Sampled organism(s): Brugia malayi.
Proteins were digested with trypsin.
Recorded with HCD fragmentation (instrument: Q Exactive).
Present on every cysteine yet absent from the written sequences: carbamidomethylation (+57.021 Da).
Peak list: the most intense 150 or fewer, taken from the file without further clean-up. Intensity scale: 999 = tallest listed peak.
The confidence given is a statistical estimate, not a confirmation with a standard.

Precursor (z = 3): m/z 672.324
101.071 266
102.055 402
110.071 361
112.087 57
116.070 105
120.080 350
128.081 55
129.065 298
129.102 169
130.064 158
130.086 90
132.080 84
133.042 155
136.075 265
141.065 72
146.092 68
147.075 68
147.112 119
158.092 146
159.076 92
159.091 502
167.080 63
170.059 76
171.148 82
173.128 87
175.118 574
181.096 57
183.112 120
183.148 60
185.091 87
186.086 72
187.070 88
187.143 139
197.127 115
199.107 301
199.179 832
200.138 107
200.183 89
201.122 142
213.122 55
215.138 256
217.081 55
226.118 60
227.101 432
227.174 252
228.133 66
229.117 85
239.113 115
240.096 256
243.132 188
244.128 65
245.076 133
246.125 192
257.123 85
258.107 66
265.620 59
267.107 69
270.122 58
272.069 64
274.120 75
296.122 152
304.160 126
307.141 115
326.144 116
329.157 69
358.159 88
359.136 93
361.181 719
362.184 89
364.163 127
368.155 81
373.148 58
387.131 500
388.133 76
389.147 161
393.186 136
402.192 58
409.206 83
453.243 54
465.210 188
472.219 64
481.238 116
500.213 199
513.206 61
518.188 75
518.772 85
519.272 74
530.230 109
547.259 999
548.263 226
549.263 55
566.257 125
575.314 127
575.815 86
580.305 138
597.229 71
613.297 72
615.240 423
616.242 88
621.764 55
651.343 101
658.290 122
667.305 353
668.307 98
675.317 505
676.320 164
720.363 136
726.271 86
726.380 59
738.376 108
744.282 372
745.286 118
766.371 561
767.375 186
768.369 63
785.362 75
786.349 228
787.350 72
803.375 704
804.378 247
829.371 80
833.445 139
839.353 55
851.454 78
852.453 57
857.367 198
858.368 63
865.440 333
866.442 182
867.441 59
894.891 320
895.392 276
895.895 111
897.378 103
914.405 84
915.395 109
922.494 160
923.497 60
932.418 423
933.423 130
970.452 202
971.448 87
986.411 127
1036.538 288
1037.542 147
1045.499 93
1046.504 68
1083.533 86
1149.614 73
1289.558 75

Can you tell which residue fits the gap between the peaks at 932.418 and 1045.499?
Here the gap is 113.081, a match for leucine or isoleucine (L/I) with its residue mass of 113.084.

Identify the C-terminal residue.
Arginine (R)

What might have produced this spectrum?
#1 LLPECLDELEQQWGER (prob. 0.99)

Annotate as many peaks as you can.
175.118 = y1 | 304.160 = y2 | 361.181 = y3 | 181.096 = y3(2+) | 547.259 = y4 | 675.317 = y5 | 803.375 = y6 | 402.192 = y6(2+) | 932.418 = y7 | 1045.499 = y8 | 1289.558 = y10 | 894.891 = y14(2+) | 227.174 = b2 | 613.297 = b5 | 726.380 = b6 | 970.452 = b8 | 1083.533 = b9 | 158.092 = y1-17 | 530.230 = y4-17 | 265.620 = y4-17(2+) | 658.290 = y5-17 | 329.157 = y5-18(2+) | 785.362 = y6-18 | 786.349 = y6-17 | 393.186 = y6-18(2+) | 914.405 = y7-18 | 915.395 = y7-17 | 199.179 = a2 | 358.159 = internal LDE | 373.148 = internal WGE | 387.131 = internal PEC | 389.147 = internal CLD | 500.213 = internal LPEC | 518.188 = internal ECLD | 615.240 = internal PECLD | 744.282 = internal PECLDE | 101.071 = immonium Q | 102.055 = immonium E | 112.087 = immonium R-17 | 133.042 = immonium C(cam) | 159.091 = immonium W | 200.183 = a2 13C | 362.184 = y3 13C | 388.133 = internal PEC 13C | 548.263 = y4 13C | 549.263 = y4 13C2 | 616.242 = internal PECLD 13C | 676.320 = y5 13C | 745.286 = internal PECLDE 13C | 787.350 = y6-17 13C | 804.378 = y6 13C | 895.392 = y14(2+) 13C | 895.895 = y14(2+) 13C2 | 933.423 = y7 13C | 971.448 = b8 13C | 1046.504 = y8 13C
Likely also present: TLEHVASIANIVVTTTGCK (3+, m/z 672.03): 147.112 = y1 | 215.138 = b2 | 307.141 = y2 | 364.163 = y3 | 465.210 = y4 | 481.238 = b4 | 566.257 = y5 | 580.305 = b5 | 651.343 = b6 | 667.305 = y6 | 738.376 = b7 | 766.371 = y7 | 851.454 = b8 | 865.440 = y8 | 922.494 = b9 | 1036.538 = b10 | 1149.614 = b11